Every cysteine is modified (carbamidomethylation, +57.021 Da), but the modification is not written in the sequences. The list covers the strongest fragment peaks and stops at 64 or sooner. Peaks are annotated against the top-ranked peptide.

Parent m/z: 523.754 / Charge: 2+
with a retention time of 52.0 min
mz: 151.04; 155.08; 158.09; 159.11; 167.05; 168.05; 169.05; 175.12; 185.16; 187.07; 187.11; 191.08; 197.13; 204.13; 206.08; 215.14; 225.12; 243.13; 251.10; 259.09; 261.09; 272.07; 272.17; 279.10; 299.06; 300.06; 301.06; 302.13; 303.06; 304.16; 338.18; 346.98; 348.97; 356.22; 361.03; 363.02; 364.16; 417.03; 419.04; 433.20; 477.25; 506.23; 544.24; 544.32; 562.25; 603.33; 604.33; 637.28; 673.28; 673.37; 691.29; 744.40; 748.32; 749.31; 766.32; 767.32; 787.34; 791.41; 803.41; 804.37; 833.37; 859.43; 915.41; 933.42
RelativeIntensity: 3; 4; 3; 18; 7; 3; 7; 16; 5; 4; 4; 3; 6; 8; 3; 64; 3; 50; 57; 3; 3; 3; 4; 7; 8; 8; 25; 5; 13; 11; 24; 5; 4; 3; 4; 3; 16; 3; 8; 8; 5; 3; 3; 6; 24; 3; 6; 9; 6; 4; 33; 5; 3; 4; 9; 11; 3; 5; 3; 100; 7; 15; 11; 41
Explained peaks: {"y1 +R": 175.12, "y2 +E": 304.16, "y3 +E": 433.20, "y4 +E": 562.25, "y5 +E": 691.29, "y6 +L": 804.37, "y7 +E": 933.42, "b2 +IE": 243.13, "b3 +L": 356.22, "y1-NH3": 158.09, "y4-H2O": 544.24, "y5-H2O": 673.28, "y6-NH3": 787.34, "y7-H2O": 915.41, "b2-H2O": 225.12, "a2": 215.14, "internal-EE": 259.09}
Suggested sequence: IELEEEER
Probability correct: 99%
PTMs: none; Elemental formula: C43H71N11O19; Calculated monoisotopic mass: 1045.4928 Da; Explained intensity: 51%; Protein: Succinate--CoA ligase [ADP-forming] subunit alpha (sucD, O67547); Taxon: Aquifex aeolicus; Neutral mass: 1045.493 Da; Peptide ends: one end was not made by the enzyme

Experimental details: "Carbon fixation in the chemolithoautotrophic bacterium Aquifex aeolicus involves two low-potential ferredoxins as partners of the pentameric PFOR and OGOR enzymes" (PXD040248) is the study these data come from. The sample under study is from Aquifex aeolicus. Sample details: strain: VF5; material: cells; medium: SME mineral medium with thiosulfate under H2/CO2; time: late exponential phase; extract: total protein extract (5% SDS), S-Trap digestion. Digested with trypsin. Fragment spectra were generated by HCD and measured on Q Exactive.